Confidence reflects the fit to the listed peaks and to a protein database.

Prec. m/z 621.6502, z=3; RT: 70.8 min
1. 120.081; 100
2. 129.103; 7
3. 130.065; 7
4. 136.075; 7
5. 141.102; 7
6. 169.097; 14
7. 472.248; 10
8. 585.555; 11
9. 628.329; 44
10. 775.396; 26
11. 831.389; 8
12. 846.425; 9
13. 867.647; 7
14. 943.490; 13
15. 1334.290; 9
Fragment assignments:
mz,ion
120.081,F immonium
129.103,y1-H2O
141.102,int. PA-CO
169.097,int. PA
472.248,y9 2+
628.329,y6
775.396,y7
846.425,y8
943.490,y9
Peptide call: EAEKPAFFPAFPTEGPK (prob. 0.90)
Mods: none
Monoisotopic mass: 1861.9251 Da
Matched intensity: 82%
Cleavages seen: 4 of 16
Observed mass: 1861.929 Da
Order taken from the database: E1-F8, P12-K17

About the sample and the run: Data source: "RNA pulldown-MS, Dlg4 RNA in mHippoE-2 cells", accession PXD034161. The sample was prepared from Mus musculus. Sample details: strain: mHippoE-2; material: hippocampal cell line lysate; extract: RNA pulldown, streptavidin-agarose, biotin elution. Enzyme used for proteolysis: trypsin. Acquired on Q Exactive HF.